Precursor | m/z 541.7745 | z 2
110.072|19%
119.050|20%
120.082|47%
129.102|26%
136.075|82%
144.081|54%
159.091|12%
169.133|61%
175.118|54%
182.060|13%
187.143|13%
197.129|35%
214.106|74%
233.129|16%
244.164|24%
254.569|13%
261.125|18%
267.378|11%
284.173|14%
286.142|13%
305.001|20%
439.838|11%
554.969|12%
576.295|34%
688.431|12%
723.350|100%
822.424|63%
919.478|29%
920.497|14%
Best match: YPVFSWQR
Assignment confidence: 99%
Modified residues: none
Formula: C53H71N13O12
Calculated mass: 1081.5345 Da
Intensity explained: 60%
Backbone bonds with an ion: 5 of 7
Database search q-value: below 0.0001
Protein: Biotin-dependent acetyl-/propionyl-coenzyme A carboxylase epsilon subunit (accE5, P96886)
Location: 159-166
Taxon: Mycobacterium tuberculosis
Order not fixed by the main ion series: S5-Q7
Identified fragments:
| m/z | ion |
|---|---|
| 120.082 | imm. F |
| 136.075 | imm. Y |
| 159.091 | imm. W |
| 169.133 | int. PV-CO |
| 175.118 | y1 |
| 197.129 | int. PV |
| 233.129 | a2 |
| 261.125 | b2 |
| 576.295 | y4 |
| 723.350 | y5 |
| 822.424 | y6 |
| 919.478 | y7 |

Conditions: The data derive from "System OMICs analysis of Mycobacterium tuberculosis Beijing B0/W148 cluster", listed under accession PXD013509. The sample derives from Mycobacterium tuberculosis. Conditions of this sample: material: cells; medium: Middlebrook 7H9 with OADC; extract: whole-cell lysate, in-gel trypsin digest. Proteolytic enzyme: trypsin. Run on Q Exactive.